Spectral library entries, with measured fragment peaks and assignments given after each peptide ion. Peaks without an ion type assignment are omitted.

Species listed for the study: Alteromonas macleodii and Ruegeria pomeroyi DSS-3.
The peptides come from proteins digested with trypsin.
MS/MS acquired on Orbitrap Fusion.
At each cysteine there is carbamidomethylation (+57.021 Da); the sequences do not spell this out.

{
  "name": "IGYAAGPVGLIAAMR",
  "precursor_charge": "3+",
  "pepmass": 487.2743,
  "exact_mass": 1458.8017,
  "mz_array": [155.081, 157.133, 158.092, 169.134, 171.112, 175.119, 185.129, 193.097, 197.128, 221.091, 235.107, 254.149, 256.166, 281.164, 289.132, 292.128, 306.158, 325.186, 360.167, 363.165, 377.195, 448.233, 505.279, 515.261, 533.271, 561.317, 674.404, 731.422, 758.417, 768.403, 786.416, 830.487],
  "intensity_array": [4, 11, 8, 15, 8, 44, 3, 4, 3, 5, 3, 9, 3, 3, 13, 10, 5, 4, 8, 4, 31, 100, 17, 4, 18, 69, 4, 47, 3, 8, 11, 10],
  "annotation": ["internal-GP", "internal-IA-CO", "y1-NH3", "internal-PV-CO", "b2", "y1", "internal-IA", "internal-GY-CO", "internal-PV", "internal-GY", "internal-YA", "internal-GPV", "internal-IAA", "y5 2+", "y2-NH3", "internal-GYA", "y2", "internal-AGPV", "y3-NH3", "internal-GYAA", "y3", "y4", "a6", "b6-H2O", "b6", "y5", "y6", "y7", "a9", "b9-H2O", "b9", "y8"]
}
Confidence: 99%

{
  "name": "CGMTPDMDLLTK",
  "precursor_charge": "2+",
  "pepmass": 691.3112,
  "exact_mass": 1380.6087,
  "mz_array": [190.064, 200.049, 205.100, 213.087, 218.059, 230.149, 233.095, 248.160, 290.117, 321.105, 331.089, 344.126, 349.099, 360.158, 361.244, 422.152, 432.137, 450.147, 459.154, 466.741, 474.328, 572.239, 589.356, 685.321, 720.398, 835.419, 914.464, 932.474, 1033.523, 1164.563, 1221.589],
  "intensity_array": [18, 4, 5, 11, 100, 5, 12, 24, 6, 10, 4, 8, 95, 5, 14, 5, 17, 13, 34, 11, 18, 21, 7, 13, 15, 10, 6, 89, 26, 7, 5],
  "annotation": ["a2", "b2-H2O", "internal-MT-CO", "internal-PD", "b2", "y2-H2O", "internal-MT", "y2", "internal-GMT", "a3", "b3-H2O", "internal-PDM", "b3", "internal-MDL", "y3", "a4", "b4-H2O", "b4", "internal-PDMD", "y8 2+", "y4", "internal-PDMDL", "y5", "internal-PDMDLL", "y6", "y7", "y8-H2O", "y8", "y9", "y10", "y11"]
}
Confidence: 99%